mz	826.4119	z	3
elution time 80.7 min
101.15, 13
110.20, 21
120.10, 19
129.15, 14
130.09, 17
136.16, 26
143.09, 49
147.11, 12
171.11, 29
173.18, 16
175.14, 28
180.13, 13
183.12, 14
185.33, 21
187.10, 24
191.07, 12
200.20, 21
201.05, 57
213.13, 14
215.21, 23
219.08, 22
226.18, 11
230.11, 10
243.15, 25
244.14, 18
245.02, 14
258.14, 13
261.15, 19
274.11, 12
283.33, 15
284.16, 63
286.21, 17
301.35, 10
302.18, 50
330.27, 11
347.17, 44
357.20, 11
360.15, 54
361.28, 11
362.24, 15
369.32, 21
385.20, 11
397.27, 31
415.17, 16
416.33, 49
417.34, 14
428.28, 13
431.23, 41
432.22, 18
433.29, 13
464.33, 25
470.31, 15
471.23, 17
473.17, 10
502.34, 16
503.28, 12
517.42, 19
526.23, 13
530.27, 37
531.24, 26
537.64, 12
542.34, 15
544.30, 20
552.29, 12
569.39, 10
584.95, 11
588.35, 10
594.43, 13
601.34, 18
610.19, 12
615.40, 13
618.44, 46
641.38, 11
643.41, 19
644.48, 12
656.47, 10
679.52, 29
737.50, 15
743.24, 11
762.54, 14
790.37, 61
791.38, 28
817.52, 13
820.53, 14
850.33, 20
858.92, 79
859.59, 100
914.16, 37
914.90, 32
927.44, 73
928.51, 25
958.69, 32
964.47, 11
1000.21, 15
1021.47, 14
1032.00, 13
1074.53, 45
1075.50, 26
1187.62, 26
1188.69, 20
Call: AETLM[Oxidation]AQPFDAVIFHGDSDKLR [99%]
Elemental formula: C109H169N29O35S; Theoretical neutral mass: 2476.2057 Da; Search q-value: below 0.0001; Precursor neutral mass: 2476.214 Da; Order not shown by the fragments: A1-E2, A6-Q7, P8-D10, A11-V12, G16-D17, S18-D19, K20-L21
Identified fragments: [(858.92, "y_15++"), (927.44, "y_8+"), (284.16, "b_3-H2O+"), (790.37, "y_7+"), (201.05, "b_2+"), (302.18, "b_3+"), (416.33, "y_3+"), (618.44, "y_5+"), (1074.53, "y_9+"), (958.69, "y_17++"), (679.52, "y_12++"), (791.38, "y_7+ isotope"), (175.14, "y_1+"), (1075.50, "y_9+ isotope"), (1187.62, "y_10+"), (928.51, "y_8+ isotope"), (110.20, "immonium H"), (1188.69, "y_10+ isotope"), (120.10, "immonium F"), (601.34, "y_5-NH3+"), (415.17, "b_4+"), (820.53, "precursor-H2O+++"), (417.34, "y_3+ isotope"), (183.12, "b_2-H2O+"), (594.43, "y_10++"), (274.11, "a_3+")]

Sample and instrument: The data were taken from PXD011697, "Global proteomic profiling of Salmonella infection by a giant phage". The sample was sourced from Salmonella phage SPN3US. Sample conditions: material: cells; medium: M9CA medium with glucose. Peptides were produced with trypsin as the protease. The spectra were recorded on Orbitrap Fusion Lumos. The fragment scans are low resolution (about ±0.5 m/z).